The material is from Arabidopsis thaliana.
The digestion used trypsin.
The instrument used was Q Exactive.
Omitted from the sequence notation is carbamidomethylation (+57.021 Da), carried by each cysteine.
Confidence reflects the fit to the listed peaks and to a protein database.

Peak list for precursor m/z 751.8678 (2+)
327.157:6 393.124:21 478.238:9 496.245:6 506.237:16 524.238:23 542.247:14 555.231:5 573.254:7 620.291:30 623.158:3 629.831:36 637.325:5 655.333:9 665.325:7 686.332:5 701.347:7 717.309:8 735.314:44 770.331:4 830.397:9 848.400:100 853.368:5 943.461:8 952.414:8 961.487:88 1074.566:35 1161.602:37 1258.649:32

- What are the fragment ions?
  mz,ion
620.291,y5
735.314,y6 +D
848.400,y7 +L
961.487,y8 +I
1074.566,y9 +L
1161.602,y10 +S
1258.649,y11 +P
629.831,y11 2+
542.247,b5
655.333,b6 +I
717.309,y6-H2O
830.397,y7-H2O
943.461,y8-H2O
524.238,b5-H2O
637.325,b6-H2O

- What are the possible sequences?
  EDPSLILDTQDKE (99%)

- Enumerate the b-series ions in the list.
  b5 and b6.

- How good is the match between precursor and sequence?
  m/z calculated: 751.8647. Resulting error: +4.2 ppm.

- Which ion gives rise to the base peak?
  For m/z 848.400, the assignment is y7: the last 7 residues (LDTQDKE), charge 1+.

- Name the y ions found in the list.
  y5, y6, y7, y8, y9, y10 and y11.